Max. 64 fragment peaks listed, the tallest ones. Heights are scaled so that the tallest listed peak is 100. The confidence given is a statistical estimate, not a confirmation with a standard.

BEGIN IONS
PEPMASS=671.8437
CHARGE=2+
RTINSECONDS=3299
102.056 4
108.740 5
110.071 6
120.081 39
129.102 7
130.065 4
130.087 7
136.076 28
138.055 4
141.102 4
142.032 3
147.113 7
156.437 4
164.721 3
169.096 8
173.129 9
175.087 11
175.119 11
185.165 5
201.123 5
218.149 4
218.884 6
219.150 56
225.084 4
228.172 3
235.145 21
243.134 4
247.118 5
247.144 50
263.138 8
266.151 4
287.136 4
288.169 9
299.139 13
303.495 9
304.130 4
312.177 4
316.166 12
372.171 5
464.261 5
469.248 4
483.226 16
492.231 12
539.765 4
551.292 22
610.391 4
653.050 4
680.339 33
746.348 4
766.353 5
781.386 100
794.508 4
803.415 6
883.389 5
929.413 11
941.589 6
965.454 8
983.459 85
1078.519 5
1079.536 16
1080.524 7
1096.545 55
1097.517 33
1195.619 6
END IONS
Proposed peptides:
1. FVIW(+15.99)TESAFAR [strong]
Modifications: oxidation on W4
Elemental formula: C64H91N15O17
Calculated mass: 1341.6717 Da
Error: +0.8 ppm
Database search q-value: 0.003
Source protein: Large ribosomal subunit protein uL4 (RpL4, P09180)
Protein positions: 252-262
Protein's organism: Drosophila melanogaster
Measured neutral mass: 1341.673 Da
Residues whose order the peaks leave open: A8-F9
Matched peaks: y7 781.386 | y8 983.459 | a2 219.150 | y9 1096.545 | b2 247.144 | imm(F) 120.081 | y6 680.339 | b9 1097.517 | y5 551.292 | b9-H2O 1079.536 | y8-H2O²⁺ 483.226 | y8²⁺ 492.231 | internal IW(+15.99) 316.166 | y1 175.119 | internal IW(+15.99)-CO 288.169 | y8-H2O 965.454 | y10 1195.619 | y4 464.261 | y9-H2O 1078.519 | y9-H2O²⁺ 539.765 | imm(E) 102.056 | internal W(+15.99)T 304.130

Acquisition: Organism of origin: Drosophila melanogaster. Protein cleavage by trypsin. Which instrument and fragmentation? Q Exactive HF and HCD.